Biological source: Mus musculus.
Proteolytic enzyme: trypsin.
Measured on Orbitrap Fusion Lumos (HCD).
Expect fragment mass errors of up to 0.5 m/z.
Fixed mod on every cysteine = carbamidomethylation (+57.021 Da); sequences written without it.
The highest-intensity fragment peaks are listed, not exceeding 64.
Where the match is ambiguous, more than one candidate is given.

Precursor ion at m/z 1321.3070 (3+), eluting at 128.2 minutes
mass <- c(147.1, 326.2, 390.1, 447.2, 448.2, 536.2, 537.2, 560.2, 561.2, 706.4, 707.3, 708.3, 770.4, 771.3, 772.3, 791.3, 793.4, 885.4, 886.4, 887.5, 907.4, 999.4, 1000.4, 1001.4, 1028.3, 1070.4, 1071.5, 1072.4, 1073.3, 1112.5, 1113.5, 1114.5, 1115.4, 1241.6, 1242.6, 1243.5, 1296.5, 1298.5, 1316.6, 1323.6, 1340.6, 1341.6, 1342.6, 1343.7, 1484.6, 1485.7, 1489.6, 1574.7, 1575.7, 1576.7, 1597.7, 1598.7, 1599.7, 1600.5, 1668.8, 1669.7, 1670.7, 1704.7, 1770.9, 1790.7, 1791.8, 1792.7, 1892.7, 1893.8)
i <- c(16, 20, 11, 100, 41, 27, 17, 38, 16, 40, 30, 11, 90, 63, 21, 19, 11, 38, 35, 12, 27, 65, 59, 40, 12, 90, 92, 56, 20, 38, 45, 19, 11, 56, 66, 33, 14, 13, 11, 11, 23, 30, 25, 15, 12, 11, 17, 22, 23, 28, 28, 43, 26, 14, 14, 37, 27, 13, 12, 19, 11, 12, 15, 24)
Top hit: HSTPIGISNYPESTIATSDVTSESM[Oxidation]VEINDPLLGNEK
Confidence: 99%
Could also be: n/a
Elemental formula: C168H269N43O65S
Calculated monoisotopic mass: 3960.8786 Da
Precursor mass error: +5.2 ppm
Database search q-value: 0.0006
Measured neutral mass: 3960.899 Da
Order taken from the database: H1-T3, P4-I5, G6-I7, P11-E12, S13-T14, T17-T21, S22-E23, S24-M25, P31-L32, N35-E36
Matched peaks: y1 147.1; y3 390.1; y4 447.2; y5 560.2; y7 770.4; y8 885.4; y9 999.4; y10 1112.5; y11 1241.6; y12 1340.6; y14 1574.7; y16 1790.7; b3 326.2; b5 536.2; b7 706.4; b8 793.4; b9 907.4; b10 1070.4; b12 1296.5; b14 1484.6; b15 1597.7; b16 1668.8; y12-NH3 1323.6; y32-H2O++ 1704.7; y29-NH3++ or y29-H2O++ 1576.7; y4 isotope 448.2; y5 isotope 561.2; b14 isotope 1485.7; y14 isotope 1575.7; y16 isotope 1791.8